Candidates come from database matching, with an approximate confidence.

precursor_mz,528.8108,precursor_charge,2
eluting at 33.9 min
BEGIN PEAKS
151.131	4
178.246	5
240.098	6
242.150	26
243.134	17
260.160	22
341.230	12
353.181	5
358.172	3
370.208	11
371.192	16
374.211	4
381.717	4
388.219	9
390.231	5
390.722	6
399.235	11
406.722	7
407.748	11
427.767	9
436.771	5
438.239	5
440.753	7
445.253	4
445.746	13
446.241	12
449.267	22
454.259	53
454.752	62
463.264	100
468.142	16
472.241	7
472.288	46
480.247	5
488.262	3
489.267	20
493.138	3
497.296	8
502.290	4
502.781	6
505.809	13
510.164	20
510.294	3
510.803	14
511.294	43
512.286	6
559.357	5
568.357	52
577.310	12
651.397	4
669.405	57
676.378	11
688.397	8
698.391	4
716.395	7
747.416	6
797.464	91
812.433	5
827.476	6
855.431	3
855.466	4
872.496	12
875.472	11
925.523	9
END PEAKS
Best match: IARNLTQQL (99%)
Mass error: -1.6 ppm; Bonds covered: 6 of 8; Protein match: Perilipin-2 (PLIN2, Q99541); Residues: 313-321; Species: Homo sapiens; Precursor neutral mass: 1055.607 Da; Order not fixed by the main ion series: I1-A2, N4-L5
Interpreted peaks:
463.264: b8++
797.464: b7
454.752: b8-NH3++
669.405: b6
454.259: b8-H2O++
568.357: b5
242.150: y2-H2O
260.160: y2
489.267: y4
243.134: y2-NH3
371.192: y3-NH3
872.496: y7
341.230: b3
370.208: y3-H2O
399.235: b7++
925.523: b8
388.219: y3
472.241: y4-NH3
716.395: y6
390.722: b7-NH3++
390.231: b7-H2O++
651.397: b6-H2O
698.391: y6-H2O
855.466: y7-NH3
358.172: TQQ internal

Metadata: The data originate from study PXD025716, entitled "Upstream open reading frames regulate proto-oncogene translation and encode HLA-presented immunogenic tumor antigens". Biological source: Homo sapiens. Conditions of this sample: material: CD34-enriched hematopoietic progenitor cells from mobilized blood; clinical group: benign (no hematological malignancy); extract: HLA class I peptides (W6/32 immunoaffinity); method: nano-LC-MS/MS, Orbitrap Fusion Lumos, CID, positive. Sample preparation did not include digestion with a protease. Method used for fragmentation: CID.